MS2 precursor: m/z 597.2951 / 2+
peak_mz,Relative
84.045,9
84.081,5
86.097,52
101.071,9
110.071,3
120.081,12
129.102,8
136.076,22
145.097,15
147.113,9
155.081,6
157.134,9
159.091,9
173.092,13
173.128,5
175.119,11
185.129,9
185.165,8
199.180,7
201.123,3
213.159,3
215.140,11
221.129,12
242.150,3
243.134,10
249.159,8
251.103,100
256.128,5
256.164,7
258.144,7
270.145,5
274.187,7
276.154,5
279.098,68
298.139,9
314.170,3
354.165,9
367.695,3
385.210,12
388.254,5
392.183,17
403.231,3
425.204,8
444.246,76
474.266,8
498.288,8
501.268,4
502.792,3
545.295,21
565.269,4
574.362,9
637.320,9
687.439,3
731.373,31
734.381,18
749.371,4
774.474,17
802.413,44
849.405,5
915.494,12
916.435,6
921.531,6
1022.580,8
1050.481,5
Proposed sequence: DYLAWTPAEK, secure
PTMs: none
Elemental formula: C56H80N12O17
Precursor mass error: -0.7 ppm
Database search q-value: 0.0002
Protein's organism: Sordaria macrospora
Observed mass: 1192.576 Da
Stretches of unproven order: D1-Y2, P7-A8
Explained peaks: immonium E-H2O at 84.045, immonium K-NH3 at 84.081, immonium L/I at 86.097, y1-H2O at 129.102, immonium Y at 136.076, y1 at 147.113, int. LA-CO at 157.134, immonium W at 159.091, int. LA at 185.129, a2 at 251.103, y2-H2O at 258.144, int. TPA at 270.145, y2 at 276.154, b2 at 279.098, int. PAE at 298.139, b3 at 392.183, y4 at 444.246, y5 at 545.295, y6 at 731.373, y7 at 802.413, y8 at 915.494

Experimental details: This sample is of Sordaria macrospora origin. Conditions of this sample: material: mycelium; medium: biomalt maize medium (BMM), liquid; time: 3 days growth; extract: anti-TagRFP-T pulldown, in-gel tryptic digest. Proteins were cut into peptides with trypsin. Mass spectrometer: Q Exactive HF. The software merged each recognised isotope cluster into one peak at charge 1.